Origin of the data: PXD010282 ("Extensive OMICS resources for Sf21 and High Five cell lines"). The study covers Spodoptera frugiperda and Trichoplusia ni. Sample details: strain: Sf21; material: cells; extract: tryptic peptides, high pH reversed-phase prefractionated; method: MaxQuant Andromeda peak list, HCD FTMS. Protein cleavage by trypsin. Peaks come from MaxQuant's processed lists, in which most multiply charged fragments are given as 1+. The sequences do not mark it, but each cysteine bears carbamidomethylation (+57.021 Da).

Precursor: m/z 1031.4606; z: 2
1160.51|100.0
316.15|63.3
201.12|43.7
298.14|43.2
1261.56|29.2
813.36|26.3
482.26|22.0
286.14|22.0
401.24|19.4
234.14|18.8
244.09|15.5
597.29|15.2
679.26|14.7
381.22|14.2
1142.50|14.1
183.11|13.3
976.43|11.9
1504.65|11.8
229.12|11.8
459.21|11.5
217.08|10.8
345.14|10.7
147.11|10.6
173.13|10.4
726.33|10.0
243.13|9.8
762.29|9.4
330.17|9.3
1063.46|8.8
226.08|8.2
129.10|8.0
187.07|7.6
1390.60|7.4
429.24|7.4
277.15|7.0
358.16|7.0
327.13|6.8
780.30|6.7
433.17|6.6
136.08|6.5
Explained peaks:
147.11 y1 +K
234.14 y2 +S
381.22 y3 +F
482.26 y4 +T
597.29 y5 +D
726.33 y6 +E
813.36 y7 +S
976.43 y8 +Y
1063.46 y9 +S
1160.51 y10 +P
1261.56 y11 +T
1390.60 y12 +E
1504.65 y13 +N
201.12 b2 +VT
316.15 b3 +D
429.24 b4 +I
129.10 y1-18
1142.50 y10-18
183.11 b2-18
298.14 b3-18
173.13 a2
401.24 a4
217.08 int TD
226.08 int EN-18
229.12 int DI
243.13 int IE
244.09 int EN
286.14 int TPS
327.13 int NET-18
345.14 int NET
358.16 int DIE
459.21 int TDIE
679.26 int PSYSED
136.08 immonium Y
Proposed sequence: VTDIENETPSYSEDTFSK
ID confidence: very high, 99%
Competing matches: none in contention
Formula: C88H132N20O37; Precursor error: +0.2 ppm; Backbone bonds with an ion: 16 of 17; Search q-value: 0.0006